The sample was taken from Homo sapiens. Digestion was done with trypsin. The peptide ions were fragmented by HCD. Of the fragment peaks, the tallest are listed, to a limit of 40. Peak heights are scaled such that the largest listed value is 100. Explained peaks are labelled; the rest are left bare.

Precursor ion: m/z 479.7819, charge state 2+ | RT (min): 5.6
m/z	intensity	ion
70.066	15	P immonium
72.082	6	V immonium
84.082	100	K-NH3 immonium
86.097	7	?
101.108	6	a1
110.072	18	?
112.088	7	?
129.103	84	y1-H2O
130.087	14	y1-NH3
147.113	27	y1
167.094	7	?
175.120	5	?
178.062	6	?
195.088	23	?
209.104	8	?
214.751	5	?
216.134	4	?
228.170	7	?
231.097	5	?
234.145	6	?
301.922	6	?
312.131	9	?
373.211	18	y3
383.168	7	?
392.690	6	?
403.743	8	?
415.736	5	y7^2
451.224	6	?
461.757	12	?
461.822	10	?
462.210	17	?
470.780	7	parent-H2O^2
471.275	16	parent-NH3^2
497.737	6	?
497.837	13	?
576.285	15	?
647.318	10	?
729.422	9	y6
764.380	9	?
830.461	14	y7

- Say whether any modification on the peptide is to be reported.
  None.

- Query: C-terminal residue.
  K, lysine.

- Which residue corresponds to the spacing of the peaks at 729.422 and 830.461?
  Subtraction gives 101.039, which matches the residue mass of threonine (T) (101.048).

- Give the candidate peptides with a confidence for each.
  KTEVKPEK
Match confidence: good
Also possible: nothing close

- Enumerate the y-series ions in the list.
  y1, y3, y6 and y7.

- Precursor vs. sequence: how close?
  theoretical_mz=479.7820; error=-0.3 ppm.

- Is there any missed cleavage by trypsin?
  1, namely after K1.